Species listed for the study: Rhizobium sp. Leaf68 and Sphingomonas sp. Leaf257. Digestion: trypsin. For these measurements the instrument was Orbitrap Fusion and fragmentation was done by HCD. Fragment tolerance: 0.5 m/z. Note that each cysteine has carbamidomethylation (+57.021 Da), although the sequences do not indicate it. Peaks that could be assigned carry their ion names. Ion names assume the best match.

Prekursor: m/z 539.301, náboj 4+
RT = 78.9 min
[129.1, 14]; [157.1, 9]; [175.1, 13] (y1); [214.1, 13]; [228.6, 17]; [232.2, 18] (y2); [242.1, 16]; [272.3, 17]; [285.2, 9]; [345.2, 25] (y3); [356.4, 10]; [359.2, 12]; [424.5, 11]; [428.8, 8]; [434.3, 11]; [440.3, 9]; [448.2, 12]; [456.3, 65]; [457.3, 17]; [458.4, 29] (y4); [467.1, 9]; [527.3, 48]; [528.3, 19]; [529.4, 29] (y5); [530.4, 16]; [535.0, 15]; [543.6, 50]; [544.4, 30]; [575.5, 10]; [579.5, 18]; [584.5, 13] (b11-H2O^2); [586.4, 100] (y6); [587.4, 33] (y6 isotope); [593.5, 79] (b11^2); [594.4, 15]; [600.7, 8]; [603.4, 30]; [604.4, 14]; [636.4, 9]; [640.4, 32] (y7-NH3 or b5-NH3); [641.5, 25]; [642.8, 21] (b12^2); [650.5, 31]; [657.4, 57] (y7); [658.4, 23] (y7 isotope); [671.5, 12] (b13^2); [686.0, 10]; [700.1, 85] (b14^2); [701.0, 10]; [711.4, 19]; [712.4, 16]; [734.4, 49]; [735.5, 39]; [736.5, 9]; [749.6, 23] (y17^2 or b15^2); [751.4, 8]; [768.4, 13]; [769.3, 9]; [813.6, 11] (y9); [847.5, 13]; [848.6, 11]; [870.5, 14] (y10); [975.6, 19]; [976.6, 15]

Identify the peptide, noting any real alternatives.
- CRKPDGTTGLVVGGVAGALLGR: near certain, 99%

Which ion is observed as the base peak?
The peak at m/z 586.4 is assigned to y6, which represents the last 6 residues (GALLGR), charge 1+.

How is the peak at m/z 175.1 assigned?
At m/z 175.1 the ion is y1, which denotes the last residue (R), charge 1+.

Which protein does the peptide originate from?
17 kDa surface antigen (N4G62_15530, A0ABU5LU32, Sphingomonas sanguinis), residues 45 to 66; number of other genes with the same peptide: 1.